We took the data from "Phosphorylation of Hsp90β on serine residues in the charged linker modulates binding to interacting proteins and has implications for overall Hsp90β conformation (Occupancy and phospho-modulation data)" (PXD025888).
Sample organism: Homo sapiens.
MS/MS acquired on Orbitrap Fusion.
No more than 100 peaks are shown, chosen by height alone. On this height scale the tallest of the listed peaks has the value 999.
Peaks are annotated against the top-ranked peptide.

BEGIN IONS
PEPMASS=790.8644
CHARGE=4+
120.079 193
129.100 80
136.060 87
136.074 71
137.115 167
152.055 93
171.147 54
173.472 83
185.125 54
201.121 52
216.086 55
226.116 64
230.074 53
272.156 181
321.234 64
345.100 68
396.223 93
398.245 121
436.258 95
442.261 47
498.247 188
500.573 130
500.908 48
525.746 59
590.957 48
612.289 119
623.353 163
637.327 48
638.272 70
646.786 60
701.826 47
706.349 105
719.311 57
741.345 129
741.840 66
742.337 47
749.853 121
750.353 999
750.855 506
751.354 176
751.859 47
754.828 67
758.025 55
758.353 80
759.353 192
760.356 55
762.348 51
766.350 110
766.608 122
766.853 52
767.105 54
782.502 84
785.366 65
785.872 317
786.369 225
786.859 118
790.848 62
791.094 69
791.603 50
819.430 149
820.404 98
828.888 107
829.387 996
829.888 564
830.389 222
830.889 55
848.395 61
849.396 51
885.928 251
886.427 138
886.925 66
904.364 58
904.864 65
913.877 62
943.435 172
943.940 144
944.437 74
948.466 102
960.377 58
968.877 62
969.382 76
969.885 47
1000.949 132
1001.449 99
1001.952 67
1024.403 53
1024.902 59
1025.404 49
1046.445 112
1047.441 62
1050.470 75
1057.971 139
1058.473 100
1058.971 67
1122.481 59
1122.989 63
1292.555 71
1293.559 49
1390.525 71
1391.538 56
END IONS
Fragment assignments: 185.125 y1 +R(+10) | 272.156 y2 +S | 498.247 y4 +PE | 612.289 y5 +N | 759.353 y6 +F | 1050.470 y9 +PGH | 525.746 y9(2+) | 701.826 y12(2+) +GR(+10)E | 750.353 y13(2+) +P | 500.573 y13(3+) | 785.872 y14(2+) +A | 829.387 y15(2+) +S | 885.928 y16(2+) +L | 590.957 y16(3+) | 943.435 y17(2+) +D | 1000.949 y18(2+) +D | 1057.971 y19(2+) +N | 1122.481 y20(2+) +E | 321.234 b3 +K(+8)AL | 436.258 b4 +D | 637.327 b6 +SN | 1046.445 b9 +S(ph)LE | 638.272 b11(2+) +ND | 1390.525 b12 +D | 741.345 y6-H2O | 706.349 b7-H3PO4 | 819.430 b8-H3PO4 | 948.466 b9-H3PO4 | 1292.555 b12-H3PO4 | 646.786 b12-H3PO4(2+) | 766.350 precursor-H3PO4(4+) | 790.848 precursor(4+) | 201.121 internal LS | 226.116 internal APG | 230.074 internal ND | 345.100 internal NDD | 120.079 imm F | 500.908 y13(3+) isotope | 742.337 y6-H2O isotope | 750.855 y13(2+) isotope | 751.354 y13(2+) 2nd isotope | 751.859 y13(2+) 3rd isotope | 760.356 y6 isotope | 766.608 precursor-H3PO4(4+) isotope | 766.853 precursor-H3PO4(4+) 2nd isotope | 767.105 precursor-H3PO4(4+) 3rd isotope | 786.369 y14(2+) isotope | 786.859 y14(2+) 2nd isotope | 791.094 precursor(4+) isotope | 829.888 y15(2+) isotope | 830.389 y15(2+) 2nd isotope | 830.889 y15(2+) 3rd isotope | 886.427 y16(2+) isotope | 886.925 y16(2+) 2nd isotope | 943.940 y17(2+) isotope | 944.437 y17(2+) 2nd isotope | 1001.449 y18(2+) isotope | 1001.952 y18(2+) 2nd isotope | 1047.441 b9 isotope | 1058.473 y19(2+) isotope | 1058.971 y19(2+) 2nd isotope | 1122.989 y20(2+) isotope | 1293.559 b12-H3PO4 isotope | 1391.538 b12 isotope
Interpretation: K(+8)ALDSNS(ph)LENDDLSAPGR(+10)EPGHFNPESR(+10)
Probability correct: 85%
Lower-ranked matches: K(+8)ALDS(ph)NSLENDDLSAPGR(+10)EPGHFNPESR(+10), 15%
The doubt is over which residue is modified.
Elemental formula: C109[13C]18H199N30[15N]10O51P | Calculated monoisotopic mass: 3159.4253 Da | Precursor error: +1.0 ppm | Matched intensity: 77% | Backbone bonds with an ion: 18 of 27 | From protein: Leucine-rich repeat flightless-interacting protein 1 (LRRFIP1, Q32MZ4) | Residues: 762-789 | Protein's organism: Homo sapiens | Observed mass: 3159.428 Da